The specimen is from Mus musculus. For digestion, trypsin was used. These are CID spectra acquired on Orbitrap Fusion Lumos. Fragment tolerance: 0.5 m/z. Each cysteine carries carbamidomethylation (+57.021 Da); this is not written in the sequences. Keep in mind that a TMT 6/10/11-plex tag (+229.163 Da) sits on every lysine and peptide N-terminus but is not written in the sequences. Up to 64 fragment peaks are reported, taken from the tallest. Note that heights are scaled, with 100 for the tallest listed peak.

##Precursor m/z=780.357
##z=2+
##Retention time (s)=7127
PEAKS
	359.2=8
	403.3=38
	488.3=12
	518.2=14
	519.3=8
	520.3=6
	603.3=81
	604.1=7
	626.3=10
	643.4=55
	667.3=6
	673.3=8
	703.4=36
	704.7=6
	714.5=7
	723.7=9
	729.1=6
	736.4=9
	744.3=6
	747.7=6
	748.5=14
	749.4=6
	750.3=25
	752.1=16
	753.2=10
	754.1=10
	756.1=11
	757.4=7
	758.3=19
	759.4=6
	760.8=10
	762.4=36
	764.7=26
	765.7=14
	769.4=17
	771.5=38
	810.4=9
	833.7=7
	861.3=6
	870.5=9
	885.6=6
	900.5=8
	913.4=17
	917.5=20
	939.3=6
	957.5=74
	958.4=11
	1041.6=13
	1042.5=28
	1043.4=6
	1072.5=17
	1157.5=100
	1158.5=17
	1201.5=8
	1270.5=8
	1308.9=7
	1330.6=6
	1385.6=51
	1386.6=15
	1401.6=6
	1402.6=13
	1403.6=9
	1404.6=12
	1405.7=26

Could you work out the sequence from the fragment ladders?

The precursor, m/z 780.357 with charge state 2+, has neutral mass 1558.699 Da.

Here is the y series, read from the C-terminus and starting from water plus a proton (19.018):
y 403.3: +384.3 = a gap, not read here
y 518.2: +114.9 = D
y 810.4: +292.2 = possibly E + Y (order not shown)
y 957.5: +147.1 = F
y 1072.5: +115.0 = D
y 1201.5: +129.0 = E
From: last y ion; to: whole peptide (MH+); difference: 358.2 = E with the terminal +229.16

b ladder from the N-terminus, baseline proton = 1.007:
b1 359.2: +358.2 = E with the terminal +229.16
b2 488.3: +129.1 = E
b3 603.3: +115.0 = D
b4 750.3: +147.0 = F
b5 913.4: +163.1 = Y
b6 1042.5: +129.1 = E
b7 1157.5: +115.0 = D
b8 1270.5: +113.0 = L/I
b9 1385.6: +115.1 = D
Mass difference, last b ion to MH+ minus H2O: 156.1 = R

The matched peptide reads EEDFYEDLDR and has a calculated mass of 1558.699 Da. These steps cannot tell L from I.

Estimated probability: 99%
Labelled peaks: 403.3 (y3) | 518.2 (y4) | 810.4 (y6) | 957.5 (y7) | 1072.5 (y8) | 1201.5 (y9) | 359.2 (b1) | 488.3 (b2) | 603.3 (b3) | 750.3 (b4) | 913.4 (b5) | 1042.5 (b6) | 1157.5 (b7) | 1270.5 (b8) | 1385.6 (b9) | 771.5 (precursor-H2O^2+) | 604.1 (b3 13C) | 958.4 (y7 13C) | 1043.4 (b6 13C) | 1158.5 (b7 13C) | 1386.6 (b9 13C)